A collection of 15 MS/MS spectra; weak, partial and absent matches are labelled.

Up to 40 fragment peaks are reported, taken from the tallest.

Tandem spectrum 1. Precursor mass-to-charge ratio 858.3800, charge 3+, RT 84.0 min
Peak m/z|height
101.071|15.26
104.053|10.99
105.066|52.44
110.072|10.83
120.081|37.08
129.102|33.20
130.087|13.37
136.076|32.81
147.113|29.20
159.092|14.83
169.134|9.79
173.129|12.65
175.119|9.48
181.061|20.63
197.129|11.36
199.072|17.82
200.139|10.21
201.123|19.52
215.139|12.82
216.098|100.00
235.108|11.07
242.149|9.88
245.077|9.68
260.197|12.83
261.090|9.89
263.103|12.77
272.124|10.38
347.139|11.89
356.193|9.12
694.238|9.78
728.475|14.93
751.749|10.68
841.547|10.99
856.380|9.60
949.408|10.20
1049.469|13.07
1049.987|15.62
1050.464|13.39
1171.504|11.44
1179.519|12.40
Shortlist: {"SQMESIADNEEDDETLLQNILK + a calcium ion in place of two protons (+37.947 Da) (site open)": "40%"}
Observed mass: 2572.118 Da
Annotated peaks:
- 147.11: y1
- 260.20: y2
- 728.48: y6
- 841.55: y7
- 856.38: y14++
- 949.41: y16++
- 1049.47: y18++
- 1179.52: y20++
- 216.10: b2
- 347.14: b3
- 129.10: y1-H2O
- 130.09: y1-NH3
- 199.07: b2-NH3
- 356.19: int LQN
- 101.07: Q immonium
- 104.05: M immonium

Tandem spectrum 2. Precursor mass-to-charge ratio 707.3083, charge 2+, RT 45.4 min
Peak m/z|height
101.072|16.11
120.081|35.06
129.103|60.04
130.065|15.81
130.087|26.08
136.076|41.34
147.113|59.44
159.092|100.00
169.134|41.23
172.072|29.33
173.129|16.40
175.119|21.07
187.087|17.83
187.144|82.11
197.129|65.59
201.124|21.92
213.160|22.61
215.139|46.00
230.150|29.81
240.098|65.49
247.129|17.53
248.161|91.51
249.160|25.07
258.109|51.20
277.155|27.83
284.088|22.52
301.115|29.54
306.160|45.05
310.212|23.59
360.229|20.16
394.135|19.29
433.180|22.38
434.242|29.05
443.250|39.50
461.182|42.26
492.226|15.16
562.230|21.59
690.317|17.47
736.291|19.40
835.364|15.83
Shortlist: {"TLESM[Oxidation]VEDADMR with an M+1 precursor": "99%"}
Modifications: oxidation on M5
Protein's organism: Drosophila melanogaster
Observed mass: 1412.602 Da (M+1 peak)
Annotated peaks:
- 175.12: y1
- 306.16: y2
- 492.23: y4
- 736.29: y6
- 835.36: y7
- 215.14: b2
- 197.13: b2-H2O
- 187.14: a2

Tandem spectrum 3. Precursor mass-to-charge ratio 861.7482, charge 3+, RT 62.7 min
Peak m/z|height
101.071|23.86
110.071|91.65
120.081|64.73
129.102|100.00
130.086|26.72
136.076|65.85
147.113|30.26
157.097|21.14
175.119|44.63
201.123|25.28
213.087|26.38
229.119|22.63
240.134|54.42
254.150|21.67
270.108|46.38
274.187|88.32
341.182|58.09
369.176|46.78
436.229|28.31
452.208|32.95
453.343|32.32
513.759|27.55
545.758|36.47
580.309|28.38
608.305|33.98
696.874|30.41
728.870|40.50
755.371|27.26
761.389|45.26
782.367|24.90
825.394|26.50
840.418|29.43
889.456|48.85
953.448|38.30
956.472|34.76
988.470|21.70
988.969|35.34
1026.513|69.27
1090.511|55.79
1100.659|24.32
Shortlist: {"TTTPTTTTTPSSSSSTASN[Deamidated]GFLPHAK with an M+2 precursor": "55%"}
Observed mass: 2582.223 Da (M+2 peak)
Annotated peaks:
- 147.11: y1
- 1090.51: b11
- 129.10: y1-H2O
- 130.09: y1-NH3
- 201.12: y2-NH3
- 110.07: H immonium
- 120.08: F immonium

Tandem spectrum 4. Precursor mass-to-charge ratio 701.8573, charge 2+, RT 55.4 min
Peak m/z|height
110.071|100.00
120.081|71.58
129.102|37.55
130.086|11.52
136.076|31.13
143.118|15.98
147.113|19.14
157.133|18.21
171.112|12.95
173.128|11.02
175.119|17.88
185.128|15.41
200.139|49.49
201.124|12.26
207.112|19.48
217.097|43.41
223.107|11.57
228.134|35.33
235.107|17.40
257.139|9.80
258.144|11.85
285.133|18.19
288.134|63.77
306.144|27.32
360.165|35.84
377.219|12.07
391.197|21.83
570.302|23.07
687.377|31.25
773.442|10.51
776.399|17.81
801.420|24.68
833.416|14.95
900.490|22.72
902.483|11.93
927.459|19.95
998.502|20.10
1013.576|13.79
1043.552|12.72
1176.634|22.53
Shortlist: {"FSAVADKNPLHFG": "99%"}
Modifications: none
Protein's organism: Drosophila melanogaster
Observed mass: 1401.700 Da
Annotated peaks:
- 223.11: y2
- 360.17: y3
- 570.30: y5
- 927.46: y8
- 998.50: y9
- 235.11: b2
- 306.14: b3
- 833.42: b8
- 1043.55: b10
- 217.10: b2-H2O
- 288.13: b3-H2O
- 207.11: a2
- 143.12: int AV-CO
- 171.11: int AV
- 257.14: int HF-CO
- 258.14: int SAV
- 285.13: int HF
- 110.07: H immonium
- 120.08: F immonium

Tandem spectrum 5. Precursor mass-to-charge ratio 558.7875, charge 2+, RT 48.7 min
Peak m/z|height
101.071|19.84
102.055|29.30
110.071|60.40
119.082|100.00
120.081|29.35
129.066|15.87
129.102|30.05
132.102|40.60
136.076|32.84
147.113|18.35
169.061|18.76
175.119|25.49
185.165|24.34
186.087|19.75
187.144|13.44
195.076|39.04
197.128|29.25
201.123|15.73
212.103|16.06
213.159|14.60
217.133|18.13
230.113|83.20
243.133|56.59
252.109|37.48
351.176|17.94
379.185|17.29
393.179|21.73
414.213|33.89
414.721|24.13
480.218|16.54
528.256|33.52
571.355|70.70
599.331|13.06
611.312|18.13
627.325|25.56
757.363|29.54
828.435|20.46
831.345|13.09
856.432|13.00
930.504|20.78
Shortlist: {"TQYIHNVEL": "99%"}
Modifications: none
Protein's organism: Drosophila melanogaster
Observed mass: 1115.560 Da
Annotated peaks:
- 132.10: y1
- 611.31: y5
- 230.11: b2
- 393.18: b3
- 757.36: b6
- 379.19: b6++
- 856.43: b7
- 243.13: y2-H2O
- 212.10: b2-H2O
- 828.44: a7
- 351.18: int HNV
- 414.21: int YIH
- 480.22: int HNVE
- 528.26: int YIHN
- 101.07: Q immonium
- 102.06: E immonium
- 110.07: H immonium
- 136.08: Y immonium

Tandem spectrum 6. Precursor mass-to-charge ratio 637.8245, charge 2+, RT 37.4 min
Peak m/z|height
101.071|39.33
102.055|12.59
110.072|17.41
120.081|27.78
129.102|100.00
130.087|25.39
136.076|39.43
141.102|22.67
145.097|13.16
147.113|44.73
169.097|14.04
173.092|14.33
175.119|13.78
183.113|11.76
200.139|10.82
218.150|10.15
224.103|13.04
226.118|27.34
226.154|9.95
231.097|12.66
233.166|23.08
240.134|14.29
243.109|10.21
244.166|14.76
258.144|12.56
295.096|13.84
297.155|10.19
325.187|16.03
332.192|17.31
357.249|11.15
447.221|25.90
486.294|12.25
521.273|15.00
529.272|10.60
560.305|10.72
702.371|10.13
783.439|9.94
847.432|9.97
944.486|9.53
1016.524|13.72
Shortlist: {"KGDEWVIN[Deamidated]GQK": "80%"}
Observed mass: 1273.634 Da
Annotated peaks:
- 147.11: y1
- 332.19: y3
- 447.22: y4
- 560.31: y5
- 129.10: y1-H2O
- 130.09: y1-NH3
- 258.14: y2-NH3
- 169.10: b2-NH3
- 101.07: Q immonium
- 102.06: E immonium

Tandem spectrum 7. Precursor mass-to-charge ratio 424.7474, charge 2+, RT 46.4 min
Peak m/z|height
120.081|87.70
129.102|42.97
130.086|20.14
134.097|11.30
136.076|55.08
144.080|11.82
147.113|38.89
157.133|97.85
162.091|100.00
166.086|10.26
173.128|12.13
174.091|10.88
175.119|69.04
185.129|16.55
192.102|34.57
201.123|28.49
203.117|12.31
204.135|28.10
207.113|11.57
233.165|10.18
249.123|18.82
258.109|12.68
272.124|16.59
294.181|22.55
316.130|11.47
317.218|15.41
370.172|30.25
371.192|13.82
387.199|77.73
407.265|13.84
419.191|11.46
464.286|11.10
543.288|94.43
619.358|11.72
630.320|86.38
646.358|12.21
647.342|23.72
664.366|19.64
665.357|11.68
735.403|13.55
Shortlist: {"LGDVFIGK": "45%", "LGDVFLGK": "45%"}
The sequence fits with Ile and with Leu.
Observed mass: 847.480 Da
Annotated peaks, taking the likeliest candidate:
- 147.11: y1
- 204.14: y2
- 317.22: y3
- 464.29: y4
- 735.40: y7
- 129.10: y1-H2O
- 130.09: y1-NH3
- 120.08: F immonium

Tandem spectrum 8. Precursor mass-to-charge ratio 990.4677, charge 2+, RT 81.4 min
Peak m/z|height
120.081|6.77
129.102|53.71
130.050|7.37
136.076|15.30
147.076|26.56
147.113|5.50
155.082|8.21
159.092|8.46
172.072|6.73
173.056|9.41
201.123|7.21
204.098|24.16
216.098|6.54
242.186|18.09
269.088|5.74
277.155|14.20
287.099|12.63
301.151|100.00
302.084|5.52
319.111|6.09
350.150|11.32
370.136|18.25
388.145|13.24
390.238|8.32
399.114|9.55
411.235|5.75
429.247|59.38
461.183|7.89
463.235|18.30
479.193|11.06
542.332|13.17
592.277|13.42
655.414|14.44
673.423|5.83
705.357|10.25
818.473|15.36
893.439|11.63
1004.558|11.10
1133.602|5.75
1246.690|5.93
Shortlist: {"EGN[Ammonia-loss]DLYNEM[Oxidation]IEGGVISLK": "25%", "EGNDLYN[Ammonia-loss]EM[Oxidation]IEGGVISLK": "10%"}
The site of the modification is ambiguous.
Observed mass: 1978.921 Da
Annotated peaks, taking the likeliest candidate:
- 147.11: y1
- 673.42: y7
- 399.11: b4
- 129.10: y1-H2O
- 242.19: y2-H2O
- 655.41: y7-H2O
- 136.08: Y immonium

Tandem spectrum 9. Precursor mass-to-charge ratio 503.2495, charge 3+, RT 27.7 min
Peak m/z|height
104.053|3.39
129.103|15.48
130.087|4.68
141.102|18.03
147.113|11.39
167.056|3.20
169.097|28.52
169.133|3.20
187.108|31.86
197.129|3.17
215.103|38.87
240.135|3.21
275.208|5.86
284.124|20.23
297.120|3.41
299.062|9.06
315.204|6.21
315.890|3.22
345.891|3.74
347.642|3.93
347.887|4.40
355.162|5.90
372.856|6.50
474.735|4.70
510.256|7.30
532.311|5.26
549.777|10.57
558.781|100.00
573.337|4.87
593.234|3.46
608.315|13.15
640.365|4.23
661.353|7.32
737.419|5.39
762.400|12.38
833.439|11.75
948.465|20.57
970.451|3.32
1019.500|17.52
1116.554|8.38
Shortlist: no confident match
Observed mass: 1506.727 Da

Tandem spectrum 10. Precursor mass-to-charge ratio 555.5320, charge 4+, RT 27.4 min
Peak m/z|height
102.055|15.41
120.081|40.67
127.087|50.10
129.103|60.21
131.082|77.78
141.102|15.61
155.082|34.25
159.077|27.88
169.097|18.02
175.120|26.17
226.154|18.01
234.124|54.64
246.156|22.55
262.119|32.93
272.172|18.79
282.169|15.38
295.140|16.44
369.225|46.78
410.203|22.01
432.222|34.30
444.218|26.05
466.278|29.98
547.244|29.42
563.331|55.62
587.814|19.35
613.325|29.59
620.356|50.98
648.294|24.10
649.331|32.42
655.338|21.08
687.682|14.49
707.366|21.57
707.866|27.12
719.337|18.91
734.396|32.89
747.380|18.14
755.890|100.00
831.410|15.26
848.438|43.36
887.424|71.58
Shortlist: {"SAPPSQPKEPANKPAATN[Deamidated]GEAR": "90%"}
Modifications: deamidation on N18
Protein's organism: Drosophila melanogaster
Observed mass: 2218.099 Da
Annotated peaks:
- 175.12: y1
- 246.16: y2
- 432.22: y4
- 547.24: y5
- 648.29: y6
- 719.34: y7
- 887.42: y9
- 444.22: y9++
- 649.33: y13++
- 655.34: y19+++
- 687.68: y20+++
- 159.08: b2
- 131.08: a2
- 410.20: int PPSQ
- 102.06: E immonium

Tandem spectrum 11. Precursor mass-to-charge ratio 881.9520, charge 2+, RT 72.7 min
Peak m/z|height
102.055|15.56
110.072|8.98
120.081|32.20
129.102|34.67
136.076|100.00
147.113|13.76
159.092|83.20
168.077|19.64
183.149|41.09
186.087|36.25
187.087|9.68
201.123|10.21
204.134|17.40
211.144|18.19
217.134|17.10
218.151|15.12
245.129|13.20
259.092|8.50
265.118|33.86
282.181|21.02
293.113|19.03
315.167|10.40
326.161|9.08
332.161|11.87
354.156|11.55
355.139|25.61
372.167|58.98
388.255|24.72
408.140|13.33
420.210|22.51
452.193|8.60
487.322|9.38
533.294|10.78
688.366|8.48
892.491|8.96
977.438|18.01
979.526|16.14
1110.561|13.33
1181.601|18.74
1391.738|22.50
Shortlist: {"QGWPIAMSGSNFVGIAK": "99%"}
Modifications: none
Observed mass: 1761.889 Da
Annotated peaks:
- 147.11: y1
- 218.15: y2
- 388.26: y4
- 487.32: y5
- 892.49: y9
- 979.53: y10
- 1110.56: y11
- 1181.60: y12
- 1391.74: y14
- 186.09: b2
- 372.17: b3
- 129.10: y1-H2O
- 201.12: y2-NH3
- 168.08: b2-H2O
- 354.16: b3-H2O
- 355.14: b3-NH3
- 452.19: b4-NH3
- 183.15: int PI-CO
- 211.14: int PI
- 282.18: int PIA
- 120.08: F immonium
- 159.09: W immonium

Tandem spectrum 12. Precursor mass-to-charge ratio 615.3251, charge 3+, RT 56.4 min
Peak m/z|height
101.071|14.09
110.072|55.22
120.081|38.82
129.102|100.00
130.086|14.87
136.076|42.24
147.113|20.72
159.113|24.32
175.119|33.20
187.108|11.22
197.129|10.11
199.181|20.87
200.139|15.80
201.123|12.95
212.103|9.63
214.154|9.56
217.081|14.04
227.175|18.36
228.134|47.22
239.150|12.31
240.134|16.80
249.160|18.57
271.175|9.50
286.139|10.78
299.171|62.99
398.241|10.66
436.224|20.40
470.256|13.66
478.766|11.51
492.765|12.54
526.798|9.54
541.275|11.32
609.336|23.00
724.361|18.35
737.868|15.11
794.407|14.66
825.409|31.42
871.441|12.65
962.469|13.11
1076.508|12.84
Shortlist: {"KQIN[Deamidated]GLLNHTDSAYIR": "90%"}
Modifications: deamidation on N4
Observed mass: 1842.953 Da
Annotated peaks:
- 175.12: y1
- 609.34: y5
- 724.36: y6
- 825.41: y7
- 962.47: y8
- 1076.51: y9
- 737.87: y13++
- 794.41: y14++
- 271.18: y2-NH3
- 239.15: b2-H2O
- 240.13: b2-NH3
- 120.08: b2-H2O++
- 286.14: int IN[Deamidated]G
- 398.24: int GLLN
- 101.07: Q immonium
- 110.07: H immonium
- 136.08: Y immonium

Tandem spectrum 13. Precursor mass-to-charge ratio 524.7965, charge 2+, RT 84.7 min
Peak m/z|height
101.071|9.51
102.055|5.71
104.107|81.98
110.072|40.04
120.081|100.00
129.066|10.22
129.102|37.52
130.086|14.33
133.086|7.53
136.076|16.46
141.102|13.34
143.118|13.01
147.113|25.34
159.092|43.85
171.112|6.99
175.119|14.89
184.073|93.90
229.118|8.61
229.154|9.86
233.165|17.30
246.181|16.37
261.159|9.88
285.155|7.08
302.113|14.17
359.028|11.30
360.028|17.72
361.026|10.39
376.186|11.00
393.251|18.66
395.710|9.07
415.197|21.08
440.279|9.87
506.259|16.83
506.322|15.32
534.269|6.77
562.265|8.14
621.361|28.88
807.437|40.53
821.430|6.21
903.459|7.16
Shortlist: {"AGLWDLFVK": "99%"}
Modifications: none
Observed mass: 1047.578 Da
Annotated peaks:
- 147.11: y1
- 246.18: y2
- 393.25: y3
- 621.36: y5
- 807.44: y6
- 129.07: b2
- 129.10: y1-H2O
- 130.09: y1-NH3
- 229.15: y2-NH3
- 395.71: y6-NH3++
- 101.07: a2
- 376.19: int DLF
- 415.20: int LWD
- 562.27: int WDLF
- 120.08: F immonium
- 159.09: W immonium

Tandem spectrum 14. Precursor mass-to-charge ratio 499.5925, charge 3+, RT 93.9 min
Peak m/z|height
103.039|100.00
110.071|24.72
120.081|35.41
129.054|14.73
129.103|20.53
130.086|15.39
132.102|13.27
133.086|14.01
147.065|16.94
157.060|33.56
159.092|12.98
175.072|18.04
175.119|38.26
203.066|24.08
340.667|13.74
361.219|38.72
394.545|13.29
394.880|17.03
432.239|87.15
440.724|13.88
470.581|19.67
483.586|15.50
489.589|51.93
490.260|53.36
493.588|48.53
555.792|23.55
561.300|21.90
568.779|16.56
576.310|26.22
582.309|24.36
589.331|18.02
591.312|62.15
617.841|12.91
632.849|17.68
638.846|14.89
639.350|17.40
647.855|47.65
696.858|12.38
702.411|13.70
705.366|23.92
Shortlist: no confident match
Observed mass: 1495.756 Da

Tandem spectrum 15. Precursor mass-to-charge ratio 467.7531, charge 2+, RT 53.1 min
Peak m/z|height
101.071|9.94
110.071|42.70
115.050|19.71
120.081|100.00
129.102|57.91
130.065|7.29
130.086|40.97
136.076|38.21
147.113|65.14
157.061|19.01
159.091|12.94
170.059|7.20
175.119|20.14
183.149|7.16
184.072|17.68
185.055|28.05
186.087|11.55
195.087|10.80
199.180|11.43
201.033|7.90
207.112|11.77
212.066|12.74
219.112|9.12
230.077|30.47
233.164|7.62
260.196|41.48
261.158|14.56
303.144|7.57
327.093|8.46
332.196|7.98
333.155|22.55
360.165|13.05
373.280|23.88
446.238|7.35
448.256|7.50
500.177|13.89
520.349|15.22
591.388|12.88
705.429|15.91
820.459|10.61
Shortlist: {"NN[Deamidated]NAFLLK": "90%", "N[Deamidated]NNAFLLK": "10%"}
The site of the modification is ambiguous.
Modifications: deamidation on N2
Observed mass: 933.492 Da
Annotated peaks, taking the likeliest candidate:
- 147.11: y1
- 260.20: y2
- 373.28: y3
- 520.35: y4
- 591.39: y5
- 705.43: y6
- 820.46: y7
- 230.08: b2
- 129.10: y1-H2O
- 130.09: y1-NH3
- 212.07: b2-H2O
- 327.09: b3-NH3
- 186.09: int NA
- 219.11: int AF
- 233.16: int FL-CO
- 261.16: int FL
- 332.20: int AFL
- 333.16: int NAF
- 446.24: int NAFL
- 120.08: F immonium

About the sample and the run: Taxon: Drosophila melanogaster. Peptides were generated by digestion with trypsin. Fragmentation: HCD; instrument: Q Exactive.